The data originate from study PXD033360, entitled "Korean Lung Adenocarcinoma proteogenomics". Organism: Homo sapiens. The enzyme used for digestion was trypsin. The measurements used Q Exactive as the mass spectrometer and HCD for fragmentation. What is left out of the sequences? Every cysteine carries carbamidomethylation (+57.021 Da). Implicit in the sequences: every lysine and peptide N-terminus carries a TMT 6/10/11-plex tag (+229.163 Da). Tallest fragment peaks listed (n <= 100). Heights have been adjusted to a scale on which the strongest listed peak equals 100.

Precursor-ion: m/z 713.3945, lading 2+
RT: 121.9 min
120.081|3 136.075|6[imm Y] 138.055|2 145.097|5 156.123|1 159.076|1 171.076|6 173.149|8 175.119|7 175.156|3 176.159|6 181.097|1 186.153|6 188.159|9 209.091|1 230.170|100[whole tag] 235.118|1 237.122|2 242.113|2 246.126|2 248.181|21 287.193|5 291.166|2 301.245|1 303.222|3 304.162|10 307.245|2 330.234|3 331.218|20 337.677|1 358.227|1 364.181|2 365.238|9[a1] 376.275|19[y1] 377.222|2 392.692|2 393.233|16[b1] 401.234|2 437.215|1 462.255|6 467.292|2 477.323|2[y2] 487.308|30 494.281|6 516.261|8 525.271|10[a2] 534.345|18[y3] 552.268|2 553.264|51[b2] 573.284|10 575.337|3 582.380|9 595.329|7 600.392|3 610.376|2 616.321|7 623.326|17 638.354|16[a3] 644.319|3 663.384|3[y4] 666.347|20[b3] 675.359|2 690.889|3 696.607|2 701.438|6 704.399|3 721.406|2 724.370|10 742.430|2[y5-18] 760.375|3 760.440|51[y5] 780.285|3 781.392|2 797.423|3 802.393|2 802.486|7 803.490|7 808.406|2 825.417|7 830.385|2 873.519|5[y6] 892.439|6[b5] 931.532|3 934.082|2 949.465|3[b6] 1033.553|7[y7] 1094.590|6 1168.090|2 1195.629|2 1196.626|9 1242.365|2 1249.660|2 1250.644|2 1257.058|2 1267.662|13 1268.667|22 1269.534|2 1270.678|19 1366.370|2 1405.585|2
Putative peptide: YCIPEGTK, 0.99
Modifications: only the fixed ones | Formula: C58[13C]8H106N12[15N]2O18S | Calculated monoisotopic mass: 1424.7739 Da | Explained intensity: 45% | Bonds covered: 7 of 7 | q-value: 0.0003 | From protein: Tyrosine-protein kinase ZAP-70 (ZAP70, P43403) | Position in protein: 221-228 | Organism: Homo sapiens | Order not fixed by the main ion series: none